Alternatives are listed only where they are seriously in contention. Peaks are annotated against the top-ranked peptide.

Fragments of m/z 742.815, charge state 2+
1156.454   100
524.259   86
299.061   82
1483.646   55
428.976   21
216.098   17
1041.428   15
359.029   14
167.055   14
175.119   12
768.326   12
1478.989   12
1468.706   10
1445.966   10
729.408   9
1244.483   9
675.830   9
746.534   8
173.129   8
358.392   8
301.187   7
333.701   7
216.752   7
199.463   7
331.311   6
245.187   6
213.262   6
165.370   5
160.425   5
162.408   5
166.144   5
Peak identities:
175.119	y1
216.098	b3
524.259	y4
768.326	y6
1041.428	y9
1156.454	y10
Leading candidate: AGSIDGTDEDPHDR
Probability: 0.90
Alternative assignments: n/a
PTMs: none | Chemical formula: C58H89N19O27 | Monoisotopic mass: 1483.6175 Da | Share of listed intensity explained: 42% | Bond coverage: 6 of 13 | Observed mass: 1483.615 Da | Stretches of unproven order: A1-S3, G6-D8, E9-D10, P11-D13

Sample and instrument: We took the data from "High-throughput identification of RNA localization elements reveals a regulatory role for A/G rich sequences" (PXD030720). The analysed material came from Mus musculus. Experimental condition: material: RNA pull-down eluate from differentiated neuronal cell lysate; extract: desthiobiotinylated RNA affinity purification. Protease for the digest: trypsin. These spectra were measured on Q Exactive HF. Note that fragments of known charge are reported as if singly charged.